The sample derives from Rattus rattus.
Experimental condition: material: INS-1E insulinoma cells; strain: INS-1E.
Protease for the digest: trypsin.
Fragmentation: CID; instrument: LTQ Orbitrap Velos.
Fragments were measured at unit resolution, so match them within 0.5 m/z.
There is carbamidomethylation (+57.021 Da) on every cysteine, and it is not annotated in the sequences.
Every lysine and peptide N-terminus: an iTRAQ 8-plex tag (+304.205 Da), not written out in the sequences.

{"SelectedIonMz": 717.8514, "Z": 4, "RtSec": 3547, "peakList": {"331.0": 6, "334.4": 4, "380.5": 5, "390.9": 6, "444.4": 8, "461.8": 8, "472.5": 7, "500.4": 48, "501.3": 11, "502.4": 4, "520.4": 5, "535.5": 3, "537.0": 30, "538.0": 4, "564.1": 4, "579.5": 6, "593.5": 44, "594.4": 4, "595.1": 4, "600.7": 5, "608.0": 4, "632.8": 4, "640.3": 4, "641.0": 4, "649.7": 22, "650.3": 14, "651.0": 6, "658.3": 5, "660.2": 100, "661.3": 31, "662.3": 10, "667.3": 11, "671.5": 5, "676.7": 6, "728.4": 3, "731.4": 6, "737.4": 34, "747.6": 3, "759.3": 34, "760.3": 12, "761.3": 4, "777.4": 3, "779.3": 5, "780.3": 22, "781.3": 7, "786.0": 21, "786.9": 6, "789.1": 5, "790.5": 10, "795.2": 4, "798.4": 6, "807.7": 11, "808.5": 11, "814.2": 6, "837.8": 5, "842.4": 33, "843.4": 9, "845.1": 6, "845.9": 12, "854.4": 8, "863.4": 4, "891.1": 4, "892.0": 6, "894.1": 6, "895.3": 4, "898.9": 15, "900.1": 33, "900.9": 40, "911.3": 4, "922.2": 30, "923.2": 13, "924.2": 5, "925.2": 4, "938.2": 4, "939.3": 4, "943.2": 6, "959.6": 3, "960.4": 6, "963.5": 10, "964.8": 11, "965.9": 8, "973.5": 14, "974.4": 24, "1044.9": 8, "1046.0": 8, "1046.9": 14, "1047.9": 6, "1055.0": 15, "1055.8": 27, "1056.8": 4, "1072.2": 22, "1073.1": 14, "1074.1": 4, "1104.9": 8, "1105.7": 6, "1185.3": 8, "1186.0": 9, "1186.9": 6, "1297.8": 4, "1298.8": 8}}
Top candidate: SQM(+15.99)IYEIIDNSQGFYVCPVER (99%)
Modifications: oxidation on M3
Mass error: -0.4 ppm
Share of listed intensity explained: 52%
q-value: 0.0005
Observed mass: 2867.376 Da
Order not fixed by the main ion series: S1-M3, N10-S11, Q12-G13, P18-R21
Peak annotations: y4 = 500.4; y5 = 660.2; y6 = 759.3; y7 = 922.2; y12++ = 728.4; y13++ = 786.0; y14++ = 842.4; y15++ = 898.9; y16++ = 963.5; y17++ = 1044.9; b3 = 667.3; b4 = 780.3; b6++ = 537.0; b7++ = 593.5; b8 = 1298.8; b11++ = 807.7; b13++ = 900.1; b14++ = 974.4; b15++ = 1055.8; b14-H2O++ = 964.8; b17++ or b7 = 1185.3; y4 M+1 = 501.3; y5 M+1 = 661.3; y6 M+1 = 760.3; b4 M+1 = 781.3; y7 M+1 = 923.2